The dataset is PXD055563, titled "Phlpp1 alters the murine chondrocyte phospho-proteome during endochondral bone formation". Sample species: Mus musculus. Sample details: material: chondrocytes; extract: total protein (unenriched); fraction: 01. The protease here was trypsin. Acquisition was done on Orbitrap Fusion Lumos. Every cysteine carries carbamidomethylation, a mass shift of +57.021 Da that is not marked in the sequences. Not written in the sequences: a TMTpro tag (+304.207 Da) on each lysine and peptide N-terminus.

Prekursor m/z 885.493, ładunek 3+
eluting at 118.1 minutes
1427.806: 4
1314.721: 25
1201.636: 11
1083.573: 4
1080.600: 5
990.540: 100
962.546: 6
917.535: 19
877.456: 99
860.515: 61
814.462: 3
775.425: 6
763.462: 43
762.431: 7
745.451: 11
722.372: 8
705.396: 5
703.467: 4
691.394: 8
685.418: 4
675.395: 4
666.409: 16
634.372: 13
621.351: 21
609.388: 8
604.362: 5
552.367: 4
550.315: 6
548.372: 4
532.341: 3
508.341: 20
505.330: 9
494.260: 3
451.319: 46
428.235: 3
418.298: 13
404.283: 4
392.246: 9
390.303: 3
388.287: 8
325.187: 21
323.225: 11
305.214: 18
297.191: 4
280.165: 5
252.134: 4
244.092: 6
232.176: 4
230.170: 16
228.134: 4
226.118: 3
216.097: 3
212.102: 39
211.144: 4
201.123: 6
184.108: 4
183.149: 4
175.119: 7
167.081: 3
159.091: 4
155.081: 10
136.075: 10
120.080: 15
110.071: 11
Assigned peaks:
451.319  y_1
508.341  y_2
609.388  y_3
666.409  y_4
763.462  y_5
860.515  y_6
917.535  y_7
1080.600  y_8
392.246  b_1
505.330  b_2
634.372  b_3
691.394  b_4
762.431  b_5
877.456  b_6
990.540  b_7
1201.636  b_9
1314.721  b_10
1427.806  b_11
745.451  y_5-H2O
962.546  a_7
155.081  GP internal
183.149  LP-CO internal
184.108  PN-CO internal
211.144  LP internal
212.102  PN internal
216.097  GTG internal
228.134  NL internal
244.092  GAD internal
252.134  GPP internal
325.187  LPN internal
120.080  immonium F
136.075  immonium Y
305.214  tag ion
Top candidate: SLEGADLPNLLFYGPPGTGK 99%
PTMs: only the fixed ones
Chemical formula: C110[13C]14H194N24[15N]4O35
Intensity explained: 78%
Backbone bonds with an ion: 18 of 19
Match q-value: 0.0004
Order not shown by the fragments: P8-N9